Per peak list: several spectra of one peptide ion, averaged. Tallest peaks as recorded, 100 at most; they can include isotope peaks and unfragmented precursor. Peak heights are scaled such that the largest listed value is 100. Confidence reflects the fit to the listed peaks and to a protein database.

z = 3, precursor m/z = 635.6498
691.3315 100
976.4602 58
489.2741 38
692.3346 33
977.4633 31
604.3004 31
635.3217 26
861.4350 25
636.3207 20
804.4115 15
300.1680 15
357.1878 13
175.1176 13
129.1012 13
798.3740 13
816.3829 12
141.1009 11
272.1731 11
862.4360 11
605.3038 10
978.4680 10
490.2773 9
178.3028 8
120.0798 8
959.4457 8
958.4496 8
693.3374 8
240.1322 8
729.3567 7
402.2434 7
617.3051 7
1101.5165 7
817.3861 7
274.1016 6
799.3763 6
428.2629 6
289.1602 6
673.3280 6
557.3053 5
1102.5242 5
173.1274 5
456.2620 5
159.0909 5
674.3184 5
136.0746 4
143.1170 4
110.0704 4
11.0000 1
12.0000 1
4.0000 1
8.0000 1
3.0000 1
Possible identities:
1) IWGVTGDSLN[Deamidated]GLSDSLNR (confident, 99%)
Molecular formula: C81H129N23O30
Calculated mass: 1903.9276 Da
Bonds covered: 15 of 17
Protein's organism: Escherichia coli
Residues whose order the peaks leave open: I1-W2, G6-D7
Peak identities: y(1) (175.1176), y(2) (289.1602), y(3) (402.2434), y(4) (489.2741), y(5) (604.3004), y(6) (691.3315), y(7) (804.4115), y(8) (861.4350), y(9) (976.4602), b(2) (300.1680), b(3) (357.1878), b(4) (456.2620), b(5) (557.3053), b(7) (729.3567), b(8) (816.3829), b(11) (1101.5165), y(6)-H2O (673.3280), y(9)-H2O (958.4496), y(9)-NH3 (959.4457), b(8)-H2O (798.3740), a(2) (272.1731), a(4) (428.2629), internal TGD (274.1016), immonium W (159.0909), y(4) M+1 (490.2773), y(5) M+1 (605.3038), y(6) M+1 (692.3346), y(6) M+2 (693.3374), b(8)-H2O M+1 (799.3763), b(8) M+1 (817.3861), y(8) M+1 (862.4360), y(9) M+1 (977.4633), y(9) M+2 (978.4680), b(11) M+1 (1102.5242)

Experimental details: Species sampled: Escherichia coli. Acquired with HCD fragmentation.